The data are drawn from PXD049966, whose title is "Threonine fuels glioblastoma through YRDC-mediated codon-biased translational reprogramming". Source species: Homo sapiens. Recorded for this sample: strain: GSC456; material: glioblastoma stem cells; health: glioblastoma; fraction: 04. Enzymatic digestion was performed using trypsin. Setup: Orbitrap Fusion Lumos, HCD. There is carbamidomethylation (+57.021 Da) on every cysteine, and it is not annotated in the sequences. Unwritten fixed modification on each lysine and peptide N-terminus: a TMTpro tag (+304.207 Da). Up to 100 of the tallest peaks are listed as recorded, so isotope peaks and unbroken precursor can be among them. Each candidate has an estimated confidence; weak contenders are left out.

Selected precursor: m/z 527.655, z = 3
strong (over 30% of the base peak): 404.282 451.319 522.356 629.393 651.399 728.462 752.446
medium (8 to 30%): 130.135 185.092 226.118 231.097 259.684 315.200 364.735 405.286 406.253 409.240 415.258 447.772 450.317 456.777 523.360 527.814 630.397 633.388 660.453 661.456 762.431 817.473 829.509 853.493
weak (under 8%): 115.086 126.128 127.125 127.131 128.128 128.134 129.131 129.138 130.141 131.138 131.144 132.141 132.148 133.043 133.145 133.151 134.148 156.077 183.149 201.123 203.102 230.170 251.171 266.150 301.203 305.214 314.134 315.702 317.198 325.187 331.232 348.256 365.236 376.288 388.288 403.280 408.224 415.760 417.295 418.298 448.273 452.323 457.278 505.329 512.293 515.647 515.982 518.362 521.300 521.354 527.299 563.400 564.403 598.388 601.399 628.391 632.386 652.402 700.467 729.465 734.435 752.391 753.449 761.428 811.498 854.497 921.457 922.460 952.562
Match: VPQVTTEAK
Confidence in the match: confident
Runners-up: none close
Modified residues: only the fixed ones
Formula: C58[13C]14H123N13[15N]4O21
Monoisotopic mass: 1579.9431 Da
Intensity explained: 68%
Bonds covered: 7 of 8
Organism: Homo sapiens
Measured neutral mass: 1579.943 Da
Residues the ladder does not order: P2-Q3
Annotation: 126.128 reporter ion; 127.125 reporter ion; 127.131 reporter ion; 128.128 reporter ion; 128.134 reporter ion; 129.131 reporter ion; 129.138 reporter ion; 130.135 reporter ion; 130.141 reporter ion; 131.138 reporter ion; 131.144 reporter ion; 132.141 reporter ion; 132.148 reporter ion; 133.145 reporter ion; 133.151 reporter ion; 134.148 reporter ion; 185.092 internal-TT-H2O; 201.123 internal-VT; 203.102 internal-TT; 226.118 internal-PQ; 231.097 internal-TE; 305.214 tag ion; 317.198 y3-H2O²⁺; 325.187 internal-PQV; 376.288 a1; 404.282 b1; 405.286 b1 isotope; 451.319 y1; 452.323 y1 isotope; 505.329 y2-NH3; 522.356 y2; 523.360 y2 isotope; 601.399 a3; 629.393 b3; 630.397 b3 isotope; 633.388 y3-H2O; 651.399 y3; 652.402 y3 isotope; 700.467 a4; 728.462 b4; 729.465 b4 isotope; 734.435 y4-H2O; 752.446 y4; 753.449 y4 isotope; 811.498 b5-H2O; 829.509 b5; 853.493 y5; 854.497 y5 isotope; 952.562 y6